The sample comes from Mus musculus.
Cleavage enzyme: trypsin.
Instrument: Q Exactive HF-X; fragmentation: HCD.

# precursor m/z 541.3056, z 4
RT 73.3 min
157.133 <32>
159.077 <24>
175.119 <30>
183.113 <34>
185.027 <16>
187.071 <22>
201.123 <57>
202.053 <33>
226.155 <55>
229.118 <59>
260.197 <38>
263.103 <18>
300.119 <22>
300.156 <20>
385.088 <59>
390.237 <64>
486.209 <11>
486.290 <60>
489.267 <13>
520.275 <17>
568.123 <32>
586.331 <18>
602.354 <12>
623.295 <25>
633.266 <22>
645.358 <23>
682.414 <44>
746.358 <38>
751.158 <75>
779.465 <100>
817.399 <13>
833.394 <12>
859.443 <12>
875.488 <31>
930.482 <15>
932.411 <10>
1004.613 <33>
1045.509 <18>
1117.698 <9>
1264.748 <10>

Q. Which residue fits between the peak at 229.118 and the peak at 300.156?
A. The observed gap, 71.038, agrees with the residue mass of alanine (A), 71.037.

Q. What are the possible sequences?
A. LDALSNFHFIPKPPVPEIK
Certainty: 0.99

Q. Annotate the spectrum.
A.
159.077	int DA-CO
187.071	int DA
201.123	a2
226.155	int PK
229.118	b2
260.197	y2
300.156	b3
390.237	y7^2
486.209	int SNFH
486.290	y4
520.275	int PPVPE
682.414	y6
779.465	y7
875.488	y15^2
1004.613	y9
1045.509	b9
1117.698	y10

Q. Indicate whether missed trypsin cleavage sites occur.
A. No missed sites.